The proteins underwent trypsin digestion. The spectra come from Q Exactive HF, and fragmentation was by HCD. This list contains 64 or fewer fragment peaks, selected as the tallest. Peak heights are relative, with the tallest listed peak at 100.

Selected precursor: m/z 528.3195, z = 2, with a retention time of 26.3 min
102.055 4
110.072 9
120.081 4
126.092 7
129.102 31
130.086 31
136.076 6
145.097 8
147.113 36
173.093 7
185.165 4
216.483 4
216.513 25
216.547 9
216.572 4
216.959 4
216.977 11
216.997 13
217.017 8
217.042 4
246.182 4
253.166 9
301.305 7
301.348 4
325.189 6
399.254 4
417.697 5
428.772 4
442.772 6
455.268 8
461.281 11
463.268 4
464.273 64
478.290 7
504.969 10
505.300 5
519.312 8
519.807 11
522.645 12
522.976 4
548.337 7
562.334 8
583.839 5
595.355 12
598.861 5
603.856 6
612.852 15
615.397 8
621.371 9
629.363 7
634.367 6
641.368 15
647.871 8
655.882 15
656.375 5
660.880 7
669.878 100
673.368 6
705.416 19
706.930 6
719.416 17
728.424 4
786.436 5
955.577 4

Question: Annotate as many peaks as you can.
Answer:
  147.113 y1 +K
  461.281 y4 +ASR
  673.368 y6 +PD
  786.436 y7 +L
  595.355 b5
  455.268 b8^2 +ASR
  129.102 y1-H2O
  130.086 y1-NH3
  463.268 y8-NH3^2
  253.166 b2-NH3
  325.189 b6-NH3^2
  519.312 parent-H2O^2
  519.807 parent-NH3^2

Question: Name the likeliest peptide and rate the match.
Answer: LRLPDASRK, 95%